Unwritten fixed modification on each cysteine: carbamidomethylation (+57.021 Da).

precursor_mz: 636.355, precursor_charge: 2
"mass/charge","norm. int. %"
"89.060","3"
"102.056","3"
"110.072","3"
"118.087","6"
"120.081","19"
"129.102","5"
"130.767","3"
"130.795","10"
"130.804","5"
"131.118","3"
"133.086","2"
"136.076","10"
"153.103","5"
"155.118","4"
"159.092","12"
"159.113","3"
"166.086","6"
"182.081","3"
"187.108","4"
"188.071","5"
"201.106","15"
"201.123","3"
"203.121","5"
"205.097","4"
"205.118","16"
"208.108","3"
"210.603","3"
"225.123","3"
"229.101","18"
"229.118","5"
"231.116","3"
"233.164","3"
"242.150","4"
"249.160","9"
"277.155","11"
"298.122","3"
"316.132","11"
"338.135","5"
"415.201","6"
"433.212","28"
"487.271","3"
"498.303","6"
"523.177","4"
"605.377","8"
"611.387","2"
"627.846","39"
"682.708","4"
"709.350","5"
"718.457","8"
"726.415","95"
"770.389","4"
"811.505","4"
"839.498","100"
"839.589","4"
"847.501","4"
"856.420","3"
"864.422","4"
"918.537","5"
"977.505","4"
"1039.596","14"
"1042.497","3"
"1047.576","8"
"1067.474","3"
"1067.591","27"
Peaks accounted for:
y1 +V 118.087
y2 +S 205.118
y4 +PM 433.212
b4 498.303
b5 +L 611.387
b6 +D 726.415
b7 +I 839.498
b9 +PM 1067.591
y2-H2O 187.108
y4-H2O 415.201
b8-H2O 918.537
a7 811.505
a9 1039.596
prec-NH3(2+) 627.846
internal-PM-CO 201.106
internal-LD-CO 201.123
internal-PM 229.101
internal-LD 229.118
internal-PMS-H2O 298.122
internal-PMS 316.132
Candidates, best first:
  RLLDLDIPMSV, probability 50%
  RILDIDIPMSV, probability 50%
Leucine and isoleucine cannot be told apart here.
Neutral mass: 1270.695 Da

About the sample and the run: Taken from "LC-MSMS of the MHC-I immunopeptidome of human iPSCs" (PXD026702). The material is from Homo sapiens. Conditions of this sample: strain: Fibro-iPSC; material: cells; treatment: interferon gamma; dose: 40 ng/mL; time: 72 hours; extract: MHC class I immunoprecipitation (W6/32). The peptides were measured without protease digestion. Acquisition instrument: Q Exactive HF.